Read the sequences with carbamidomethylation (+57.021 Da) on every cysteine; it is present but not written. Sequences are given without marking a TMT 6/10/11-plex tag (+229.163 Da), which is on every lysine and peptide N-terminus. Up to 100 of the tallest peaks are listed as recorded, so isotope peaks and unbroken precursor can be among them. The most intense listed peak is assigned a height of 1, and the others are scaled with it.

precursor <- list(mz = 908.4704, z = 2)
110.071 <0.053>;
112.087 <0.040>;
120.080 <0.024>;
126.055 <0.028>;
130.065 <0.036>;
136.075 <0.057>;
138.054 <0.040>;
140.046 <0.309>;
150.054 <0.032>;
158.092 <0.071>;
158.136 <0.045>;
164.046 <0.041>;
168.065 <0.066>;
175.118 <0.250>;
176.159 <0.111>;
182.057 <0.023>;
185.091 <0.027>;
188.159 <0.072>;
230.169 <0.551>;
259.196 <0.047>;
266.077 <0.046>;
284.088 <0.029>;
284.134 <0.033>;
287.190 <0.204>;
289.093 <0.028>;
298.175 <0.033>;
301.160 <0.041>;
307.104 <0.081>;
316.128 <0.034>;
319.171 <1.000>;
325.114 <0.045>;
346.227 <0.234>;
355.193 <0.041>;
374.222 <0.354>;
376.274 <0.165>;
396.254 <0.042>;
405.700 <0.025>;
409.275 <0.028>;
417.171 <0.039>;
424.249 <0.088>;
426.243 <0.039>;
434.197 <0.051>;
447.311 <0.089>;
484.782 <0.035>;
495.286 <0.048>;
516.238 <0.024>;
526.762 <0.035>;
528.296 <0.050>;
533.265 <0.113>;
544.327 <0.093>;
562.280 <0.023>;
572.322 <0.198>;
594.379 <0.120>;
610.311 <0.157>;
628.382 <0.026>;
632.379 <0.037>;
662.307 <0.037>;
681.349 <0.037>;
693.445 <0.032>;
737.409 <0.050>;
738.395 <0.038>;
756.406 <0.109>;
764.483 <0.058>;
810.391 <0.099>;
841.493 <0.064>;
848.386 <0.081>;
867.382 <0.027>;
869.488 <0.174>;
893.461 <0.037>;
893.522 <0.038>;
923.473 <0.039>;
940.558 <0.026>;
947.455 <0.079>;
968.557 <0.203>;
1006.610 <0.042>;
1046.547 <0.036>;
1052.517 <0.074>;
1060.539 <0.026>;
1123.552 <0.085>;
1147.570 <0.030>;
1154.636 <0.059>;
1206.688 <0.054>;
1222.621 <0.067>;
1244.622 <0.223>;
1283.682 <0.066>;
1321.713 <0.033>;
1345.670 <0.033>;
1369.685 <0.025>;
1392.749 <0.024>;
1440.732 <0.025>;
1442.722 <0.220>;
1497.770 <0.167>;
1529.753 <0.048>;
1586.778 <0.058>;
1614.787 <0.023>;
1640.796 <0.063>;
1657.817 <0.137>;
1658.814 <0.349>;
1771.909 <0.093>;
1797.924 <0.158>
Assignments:
imm R-17 112.087
y1-17 158.092
y1 175.118
internal SP 185.091
tag ion 230.169
a1 259.196
b1 287.190
internal PSI 298.175
y3-18 301.160
internal WE 316.128
y3 319.171
a2 346.227
b2 374.222
y4-17 417.171
y4 434.197
y5-17 516.238
y5 533.265
a4 544.327
b4 572.322
y6 662.307
b6-18 738.395
b6 756.406
a7 841.493
y7 848.386
b7 869.488
a8 940.558
y8 947.455
b8 968.557
y9 1060.539
y10 1147.570
b9 1154.636
y11 1244.622
b10 1283.682
y12 1345.670
y13 1442.722
b12 1497.770
y14 1529.753
Potential peptides: {"GSPTPSIVWEVDGSR": 0.99}
Precursor error: -5.7 ppm
Share of listed intensity explained: 56%
Bond coverage: 13 of 14

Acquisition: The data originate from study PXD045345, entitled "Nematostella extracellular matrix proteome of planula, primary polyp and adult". The sample was obtained from Nematostella vectensis. Sample conditions: material: decellularized mesoglea (extracellular matrix). The peptides result from digestion with trypsin. Acquired on Q Exactive.